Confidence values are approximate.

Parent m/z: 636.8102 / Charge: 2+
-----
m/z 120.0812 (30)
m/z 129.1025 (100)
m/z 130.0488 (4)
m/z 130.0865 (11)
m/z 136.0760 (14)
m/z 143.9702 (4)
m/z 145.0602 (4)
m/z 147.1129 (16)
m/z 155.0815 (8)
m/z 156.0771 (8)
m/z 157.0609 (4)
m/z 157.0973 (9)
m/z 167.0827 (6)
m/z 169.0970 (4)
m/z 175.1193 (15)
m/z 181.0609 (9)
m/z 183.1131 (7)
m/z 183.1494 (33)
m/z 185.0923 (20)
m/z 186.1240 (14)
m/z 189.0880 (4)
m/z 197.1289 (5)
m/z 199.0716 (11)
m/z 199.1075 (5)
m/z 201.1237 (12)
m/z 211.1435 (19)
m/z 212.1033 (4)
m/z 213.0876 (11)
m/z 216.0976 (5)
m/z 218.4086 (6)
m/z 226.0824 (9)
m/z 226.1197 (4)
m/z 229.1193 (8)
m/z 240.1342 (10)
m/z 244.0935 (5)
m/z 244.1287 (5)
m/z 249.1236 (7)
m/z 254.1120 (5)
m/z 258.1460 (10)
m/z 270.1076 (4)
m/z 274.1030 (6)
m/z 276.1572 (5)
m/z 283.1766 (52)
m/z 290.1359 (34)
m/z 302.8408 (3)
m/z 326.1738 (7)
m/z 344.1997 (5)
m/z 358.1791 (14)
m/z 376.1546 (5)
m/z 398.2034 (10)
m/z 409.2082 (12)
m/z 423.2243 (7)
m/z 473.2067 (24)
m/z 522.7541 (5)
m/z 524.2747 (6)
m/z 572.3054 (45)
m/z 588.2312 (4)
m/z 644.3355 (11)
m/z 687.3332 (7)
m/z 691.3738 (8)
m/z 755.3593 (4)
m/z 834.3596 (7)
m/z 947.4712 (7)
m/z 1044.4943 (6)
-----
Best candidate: IDPLM(+15.99)DPGKPSS (confident, 99%)
Modifications: oxidation on M5; Chemical formula: C54H89N13O20S; Calculated mass: 1271.6068 Da; Explained intensity: 17%; Cleavages seen: 6 of 11; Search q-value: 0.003
Ions assigned: 201.1237 is a2; 229.1193 is b2; 290.1359 is y3; 326.1738 is b3; 522.7541 is y10^2+; 572.3054 is y6; 687.3332 is y7; 834.3596 is y8; 1044.4943 is y10

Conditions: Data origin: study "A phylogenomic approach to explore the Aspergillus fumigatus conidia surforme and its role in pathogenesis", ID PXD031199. Conditions of this sample: material: conidial surface peptides (trypsin shaving); medium: potato dextrose agar. Digestion protease: trypsin. MS used: Q Exactive HF.